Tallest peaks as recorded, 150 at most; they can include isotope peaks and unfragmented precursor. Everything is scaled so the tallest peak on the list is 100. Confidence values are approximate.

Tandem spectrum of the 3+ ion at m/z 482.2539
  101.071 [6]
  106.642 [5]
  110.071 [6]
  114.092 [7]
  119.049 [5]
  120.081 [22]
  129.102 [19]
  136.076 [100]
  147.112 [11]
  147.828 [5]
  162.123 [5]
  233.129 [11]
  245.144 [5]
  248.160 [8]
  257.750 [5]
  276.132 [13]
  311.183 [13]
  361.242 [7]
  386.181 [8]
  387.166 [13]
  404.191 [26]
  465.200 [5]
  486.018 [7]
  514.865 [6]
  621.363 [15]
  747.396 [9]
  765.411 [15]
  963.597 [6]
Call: QFQIYGSPYLTK
Probability correct: 99%
Mods: none
Theoretical neutral mass: 1443.7398 Da
Error: +0.0 ppm
Bonds covered: 7 of 11
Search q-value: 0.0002
Measured neutral mass: 1443.740 Da
Order not fixed by the main ion series: Q1-F2, I4-Y5, G6-S7, P8-Y9
Peak identities: a1 at 101.07 | imm(F) at 120.08 | y1-H2O at 129.10 | imm(Y) at 136.08 | y1 at 147.11 | y2 at 248.16 | b2 at 276.13 | y5++ at 311.18 | y3 at 361.24 | b3-H2O at 386.18 | b3-NH3 at 387.17 | b3 at 404.19 | y5 at 621.36 | y7-H2O at 747.40 | y7 at 765.41

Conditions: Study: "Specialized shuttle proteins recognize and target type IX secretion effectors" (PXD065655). The sample originates from Flavobacterium johnsoniae. Experimental condition: strain: CJ1827 (streptomycin-resistant derivative of ATCC 17061); material: cell lysate; medium: Casitone Yeast Extract (CYE); extract: anti-GFP co-immunoprecipitation after DSSO cross-linking. Digestion was done with trypsin. Spectra from Q Exactive Plus. These are deconvoluted peaks, so an ion of higher charge, the precursor included, can appear at its 1+ m/z.